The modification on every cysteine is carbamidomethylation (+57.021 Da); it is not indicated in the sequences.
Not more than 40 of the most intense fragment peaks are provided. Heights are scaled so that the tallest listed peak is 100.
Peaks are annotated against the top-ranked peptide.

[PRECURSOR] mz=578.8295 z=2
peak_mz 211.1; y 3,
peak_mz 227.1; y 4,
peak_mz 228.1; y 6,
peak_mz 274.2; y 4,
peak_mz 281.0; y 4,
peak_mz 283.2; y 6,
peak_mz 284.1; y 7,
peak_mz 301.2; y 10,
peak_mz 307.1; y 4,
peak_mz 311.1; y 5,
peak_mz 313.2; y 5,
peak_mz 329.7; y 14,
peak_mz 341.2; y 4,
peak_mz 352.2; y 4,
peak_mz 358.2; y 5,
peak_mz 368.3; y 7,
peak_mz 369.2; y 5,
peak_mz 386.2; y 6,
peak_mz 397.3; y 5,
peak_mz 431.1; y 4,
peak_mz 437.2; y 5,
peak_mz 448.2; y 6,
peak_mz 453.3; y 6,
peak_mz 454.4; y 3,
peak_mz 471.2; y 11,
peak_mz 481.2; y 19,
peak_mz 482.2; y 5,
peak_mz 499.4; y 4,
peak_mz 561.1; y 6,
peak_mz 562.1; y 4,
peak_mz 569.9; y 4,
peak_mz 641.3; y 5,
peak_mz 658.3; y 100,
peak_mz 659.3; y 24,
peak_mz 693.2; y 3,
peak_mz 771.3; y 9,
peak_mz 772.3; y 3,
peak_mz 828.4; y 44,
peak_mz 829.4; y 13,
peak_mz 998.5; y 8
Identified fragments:
448.2: y3 +CLR
658.3: y5 +PI
329.7: y5 2+
771.3: y6 +L
828.4: y7 +G
998.5: y9 +GL
386.2: b5
499.4: b6 +L
431.1: y3-NH3
641.3: y5-NH3
311.1: b4-H2O
368.3: b5-H2O
481.2: b6-H2O
301.2: a4
358.2: a5
471.2: y8 2+ or a6
569.9: parent-H2O 2+
482.2: b6-H2O iso1
659.3: y5 iso1
772.3: y6 iso1
829.4: y7 iso1
Call: GTGLGLPICLR
ID confidence: 99%
Formula: C50H89N15O14S | Calculated mass: 1155.6434 Da | Error: +0.9 ppm | Share of listed intensity explained: 78% | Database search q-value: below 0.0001 | Source protein: Sporulation kinase C (kinC, P39764) | Organism: Bacillus subtilis

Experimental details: The biological source of the sample is Bacillus subtilis subsp. subtilis NCIB 3610 = ATCC 6051 = DSM 10. Sample details: strain: NCIB 3610; material: pellicle biofilm cells; time: 32 h. Digestion: trypsin. Fragmentation | HCD. The fragment scans are low resolution (about ±0.5 m/z).